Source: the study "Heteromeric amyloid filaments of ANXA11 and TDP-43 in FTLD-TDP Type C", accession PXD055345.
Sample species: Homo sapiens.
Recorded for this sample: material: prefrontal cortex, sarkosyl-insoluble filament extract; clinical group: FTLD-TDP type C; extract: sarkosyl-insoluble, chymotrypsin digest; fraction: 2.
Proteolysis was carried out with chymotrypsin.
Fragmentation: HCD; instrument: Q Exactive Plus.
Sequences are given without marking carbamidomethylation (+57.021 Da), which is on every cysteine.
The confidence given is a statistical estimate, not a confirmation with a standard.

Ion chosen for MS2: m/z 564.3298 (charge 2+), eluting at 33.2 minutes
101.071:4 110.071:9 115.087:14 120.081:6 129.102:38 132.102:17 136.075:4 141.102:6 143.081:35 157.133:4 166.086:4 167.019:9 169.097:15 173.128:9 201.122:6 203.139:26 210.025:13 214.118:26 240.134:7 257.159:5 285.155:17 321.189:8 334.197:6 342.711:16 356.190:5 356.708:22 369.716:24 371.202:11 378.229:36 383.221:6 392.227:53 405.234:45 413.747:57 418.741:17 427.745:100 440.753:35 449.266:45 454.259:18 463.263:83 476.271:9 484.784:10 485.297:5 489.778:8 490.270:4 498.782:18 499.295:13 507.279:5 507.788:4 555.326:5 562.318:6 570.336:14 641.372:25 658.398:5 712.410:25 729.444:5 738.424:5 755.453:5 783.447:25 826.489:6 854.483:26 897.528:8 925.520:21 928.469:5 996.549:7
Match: RVDKAAAAAAAL - 99%
Mods: none | Molecular formula: C48H86N16O15 | Precursor error: -0.7 ppm | Bond coverage: 9 of 11 | Observed mass: 1126.645 Da | Order not fixed by the main ion series: R1-D3
What each peak is:
mz,ion
115.09,int AA-CO
132.10,y(1)
143.08,int AA
203.14,y(2)
214.12,int AAA
285.16,int AAAA
321.19,b(6)++
356.71,b(7)++
371.20,b(3)
383.22,b(8)-H2O++
392.23,b(8)++
418.74,b(9)-H2O++
427.75,b(9)++
454.26,b(10)-H2O++
463.26,b(10)++
489.78,b(11)-H2O++
490.27,b(11)-NH3++
498.78,b(11)++
499.30,b(4)
555.33,p-H2O++
570.34,b(5)
641.37,b(6)
712.41,b(7)
755.45,a(8)
783.45,b(8)
826.49,a(9)
854.48,b(9)
897.53,a(10)
925.52,b(10)
996.55,b(11)